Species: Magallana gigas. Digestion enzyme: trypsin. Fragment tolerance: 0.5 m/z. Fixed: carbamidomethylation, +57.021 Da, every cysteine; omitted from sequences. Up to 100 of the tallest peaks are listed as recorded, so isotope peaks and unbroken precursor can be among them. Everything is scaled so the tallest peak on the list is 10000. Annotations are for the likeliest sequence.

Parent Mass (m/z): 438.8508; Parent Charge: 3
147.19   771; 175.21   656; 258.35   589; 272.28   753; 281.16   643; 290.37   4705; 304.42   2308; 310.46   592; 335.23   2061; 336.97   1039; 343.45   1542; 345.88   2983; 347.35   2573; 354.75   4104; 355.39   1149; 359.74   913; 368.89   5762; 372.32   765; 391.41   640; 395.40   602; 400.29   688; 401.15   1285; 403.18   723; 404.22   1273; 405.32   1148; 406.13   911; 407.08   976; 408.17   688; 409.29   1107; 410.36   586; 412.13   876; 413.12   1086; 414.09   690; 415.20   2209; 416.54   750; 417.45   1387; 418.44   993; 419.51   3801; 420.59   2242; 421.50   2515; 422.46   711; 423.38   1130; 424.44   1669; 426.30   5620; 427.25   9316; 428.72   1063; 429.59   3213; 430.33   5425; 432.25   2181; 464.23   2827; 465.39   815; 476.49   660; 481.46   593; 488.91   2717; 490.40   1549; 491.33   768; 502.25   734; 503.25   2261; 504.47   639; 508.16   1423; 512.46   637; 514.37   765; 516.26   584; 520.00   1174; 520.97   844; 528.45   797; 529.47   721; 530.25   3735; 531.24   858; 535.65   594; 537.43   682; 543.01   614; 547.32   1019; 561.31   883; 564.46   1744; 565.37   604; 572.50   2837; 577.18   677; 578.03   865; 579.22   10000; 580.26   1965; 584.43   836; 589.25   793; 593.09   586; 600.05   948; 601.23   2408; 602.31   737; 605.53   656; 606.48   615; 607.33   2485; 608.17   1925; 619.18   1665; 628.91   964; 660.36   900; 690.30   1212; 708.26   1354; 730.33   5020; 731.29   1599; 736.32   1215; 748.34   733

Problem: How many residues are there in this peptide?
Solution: 11 residues long.

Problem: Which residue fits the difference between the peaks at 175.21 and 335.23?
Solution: Gap of 160.02 observed, consistent with residue mass 160.03 for cysteine (C) with carbamidomethylation.

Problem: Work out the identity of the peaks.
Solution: 175.21 (y(1)), 335.23 (y(2)), 464.23 (y(3)), 579.22 (y(4)), 290.37 (y(4)(2+)), 708.26 (y(5)), 354.75 (y(5)(2+)), 404.22 (y(6)(2+)), 512.46 (y(8)(2+)), 508.16 (b(5)), 607.33 (b(6)), 304.42 (b(6)(2+)), 736.32 (b(7)), 368.89 (b(7)(2+)), 426.30 (b(8)(2+)), 465.39 (y(3)+i), 580.26 (y(4)+i)

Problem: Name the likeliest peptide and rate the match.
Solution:
1. GPHTDVEDECR: 99%

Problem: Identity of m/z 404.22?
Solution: The peak at m/z 404.22 comes from y(6)(2+), that is, the last 6 residues (VEDECR), charge 2+.

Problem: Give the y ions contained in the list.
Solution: y1, y2, y3, y4, y5, y6 and y8.

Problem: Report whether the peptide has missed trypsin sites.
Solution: It has none.